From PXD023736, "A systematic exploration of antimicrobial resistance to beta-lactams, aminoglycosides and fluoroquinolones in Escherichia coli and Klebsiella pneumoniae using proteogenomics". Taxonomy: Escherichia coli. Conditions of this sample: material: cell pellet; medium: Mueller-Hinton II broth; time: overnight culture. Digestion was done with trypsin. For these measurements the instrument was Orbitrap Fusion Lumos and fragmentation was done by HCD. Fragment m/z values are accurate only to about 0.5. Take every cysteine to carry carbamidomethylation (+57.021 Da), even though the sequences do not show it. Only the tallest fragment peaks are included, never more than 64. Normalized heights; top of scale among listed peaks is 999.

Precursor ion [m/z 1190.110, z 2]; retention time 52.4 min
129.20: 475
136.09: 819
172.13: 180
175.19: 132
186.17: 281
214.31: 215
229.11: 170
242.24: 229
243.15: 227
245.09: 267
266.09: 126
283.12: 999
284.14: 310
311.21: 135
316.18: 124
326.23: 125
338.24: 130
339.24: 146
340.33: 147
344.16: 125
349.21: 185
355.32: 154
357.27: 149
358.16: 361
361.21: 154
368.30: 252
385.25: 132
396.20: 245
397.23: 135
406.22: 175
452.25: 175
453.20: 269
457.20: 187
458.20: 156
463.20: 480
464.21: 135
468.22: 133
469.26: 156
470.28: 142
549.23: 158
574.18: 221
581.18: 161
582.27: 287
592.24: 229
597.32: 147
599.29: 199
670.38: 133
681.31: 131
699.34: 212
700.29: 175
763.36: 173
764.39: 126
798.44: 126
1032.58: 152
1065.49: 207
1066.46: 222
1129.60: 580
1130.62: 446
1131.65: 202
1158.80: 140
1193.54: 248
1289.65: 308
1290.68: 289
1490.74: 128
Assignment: QLLDEVQSICPPHVTIM(ox)QVR
Assignment confidence: 90%
Matched intensity: 22%
Backbone bonds with an ion: 7 of 19
Taxon: Escherichia coli
Measured neutral mass: 2378.205 Da
What each peak is: 175.19 (y1), 214.31 (a2), 242.24 (b2), 338.24 (b3-NH3), 355.32 (b3), 385.25 (y3-NH3), 452.25 (b4-H2O), 453.20 (b4-NH3), 549.23 (y4), 581.18 (b5-H2O), 582.27 (b5-NH3), 597.32 (y10(2+)), 599.29 (b5), 670.38 (a6), 681.31 (b6-NH3), 763.36 (y6), 798.44 (a7), 1193.54 (y10)